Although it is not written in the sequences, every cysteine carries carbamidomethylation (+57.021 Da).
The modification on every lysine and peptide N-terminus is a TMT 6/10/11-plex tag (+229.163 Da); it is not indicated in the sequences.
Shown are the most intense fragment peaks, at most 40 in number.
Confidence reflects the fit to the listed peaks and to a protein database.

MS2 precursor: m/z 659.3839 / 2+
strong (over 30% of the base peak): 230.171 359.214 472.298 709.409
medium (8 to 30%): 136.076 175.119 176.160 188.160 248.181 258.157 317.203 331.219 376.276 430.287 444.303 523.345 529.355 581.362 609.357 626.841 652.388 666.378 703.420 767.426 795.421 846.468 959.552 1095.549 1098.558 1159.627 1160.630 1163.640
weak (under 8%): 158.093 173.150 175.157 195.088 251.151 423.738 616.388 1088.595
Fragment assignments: y1 +K at 376.28, y2 +F at 523.35, y3 +E at 652.39, y4 +G at 709.41, y5 +H at 846.47, y5(2+) at 423.74, y6 +L at 959.55, b1 +E at 359.21, b2 +L at 472.30, b3 +H at 609.36, b4 +G at 666.38, b5 +E at 795.42, a1 at 331.22, a2 at 444.30, a3 at 581.36, a5 at 767.43, HG internal at 195.09, LH internal at 251.15, whole tag at 230.17
Proposed sequence: ELHGEFK (high)
PTMs: only the fixed ones
Formula: C55[13C]8H98N12[15N]2O16
Calculated monoisotopic mass: 1316.7494 Da
Intensity explained: 67%
Organism: Mus musculus
Measured neutral mass: 1316.753 Da
Order taken from the database: none

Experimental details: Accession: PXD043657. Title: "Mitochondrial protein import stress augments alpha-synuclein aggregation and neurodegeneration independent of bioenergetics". The sample under study is from Mus musculus. Sample details: material: spinal cord, Triton X-100 insoluble fraction; extract: 0.5% Triton X-100 insoluble fraction. Digestion: trypsin. The experiment used Orbitrap Fusion Lumos as its mass spectrometer.